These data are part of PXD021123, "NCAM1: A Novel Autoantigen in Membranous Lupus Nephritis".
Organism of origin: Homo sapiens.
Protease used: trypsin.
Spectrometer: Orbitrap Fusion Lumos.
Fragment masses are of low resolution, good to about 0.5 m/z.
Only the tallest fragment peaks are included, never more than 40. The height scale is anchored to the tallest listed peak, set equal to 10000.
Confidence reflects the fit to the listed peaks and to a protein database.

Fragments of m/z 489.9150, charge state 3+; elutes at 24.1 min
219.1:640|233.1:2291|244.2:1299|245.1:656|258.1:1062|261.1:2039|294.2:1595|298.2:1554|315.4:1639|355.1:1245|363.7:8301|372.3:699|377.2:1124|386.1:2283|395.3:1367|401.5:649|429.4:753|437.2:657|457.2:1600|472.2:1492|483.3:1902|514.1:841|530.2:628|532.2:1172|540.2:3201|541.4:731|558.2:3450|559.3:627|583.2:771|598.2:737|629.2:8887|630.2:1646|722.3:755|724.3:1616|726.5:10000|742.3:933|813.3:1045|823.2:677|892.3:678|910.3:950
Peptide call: YPPVTPSPPC(+57.02)QPK, firm
Formula: C67H102N16O19S
Theoretical neutral mass: 1466.7228 Da
Share of listed intensity explained: 72%
Cleavages seen: 9 of 12
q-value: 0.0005
Order not fixed by the main ion series: Y1-P2, P3-V4, P12-K13
Annotation:
ion	m/z
a2	233.1
y2	244.2
b2	261.1
y3-NH3 or y6-NH3^2	355.1
y6^2	363.7
y3	372.3
b4	457.2
y4-H2O	514.1
a5	530.2
y4	532.2
b5-H2O or b10-H2O^2	540.2
b5	558.2
b5 iso1	559.3
y5	629.2
y5 iso1	630.2
b7-H2O	724.3
y6	726.5
b7	742.3
y7	813.3
y8-H2O	892.3
y8	910.3